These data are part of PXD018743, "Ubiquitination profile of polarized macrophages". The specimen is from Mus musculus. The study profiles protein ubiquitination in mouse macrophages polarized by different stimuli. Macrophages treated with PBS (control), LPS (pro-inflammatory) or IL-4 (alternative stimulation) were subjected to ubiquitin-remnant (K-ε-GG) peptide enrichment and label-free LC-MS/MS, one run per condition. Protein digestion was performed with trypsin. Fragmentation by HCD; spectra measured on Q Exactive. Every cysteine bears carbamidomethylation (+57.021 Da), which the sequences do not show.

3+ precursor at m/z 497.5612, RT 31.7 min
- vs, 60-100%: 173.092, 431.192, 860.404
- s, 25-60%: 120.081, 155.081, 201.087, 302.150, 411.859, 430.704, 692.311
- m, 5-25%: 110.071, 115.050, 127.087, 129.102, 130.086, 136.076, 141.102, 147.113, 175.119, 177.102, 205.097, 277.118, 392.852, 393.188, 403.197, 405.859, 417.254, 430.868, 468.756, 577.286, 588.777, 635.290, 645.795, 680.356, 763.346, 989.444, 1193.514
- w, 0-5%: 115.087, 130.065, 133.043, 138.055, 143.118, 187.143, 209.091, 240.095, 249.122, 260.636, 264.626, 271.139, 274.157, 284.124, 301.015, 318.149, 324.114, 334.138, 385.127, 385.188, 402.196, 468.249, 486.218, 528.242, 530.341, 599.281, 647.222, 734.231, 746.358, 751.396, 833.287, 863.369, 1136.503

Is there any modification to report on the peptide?
Yes. The peptide carries the following: a diglycine remnant of ubiquitin on K11.

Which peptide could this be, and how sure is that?
AEPGFEPADCK(gg)R
Estimated probability: 0.99

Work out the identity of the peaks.
| m/z | ion |
|---|---|
| 120.081 | Imm-F |
| 127.087 | internal PG-CO |
| 133.043 | Imm-C(cam) |
| 155.081 | internal PG |
| 173.092 | a2 |
| 175.119 | y1 |
| 177.102 | internal GF-CO |
| 201.087 | b2 |
| 205.097 | internal GF |
| 249.122 | internal FE-CO |
| 277.118 | internal FE |
| 284.124 | internal EPG |
| 302.150 | internal PGF |
| 334.138 | internal GFE |
| 417.254 | y2 |
| 430.704 | y6(2+) |
| 430.868 | y10(3+) |
| 431.192 | internal EPGF |
| 486.218 | y7-H2O(2+) |
| 528.242 | internal PGFEP |
| 577.286 | y3 |
| 599.281 | internal PGFEPA |
| 645.795 | y10(2+) |
| 692.311 | y4 |
| 763.346 | y5 |
| 860.404 | y6 |
| 989.444 | y7 |
| 1136.503 | y8 |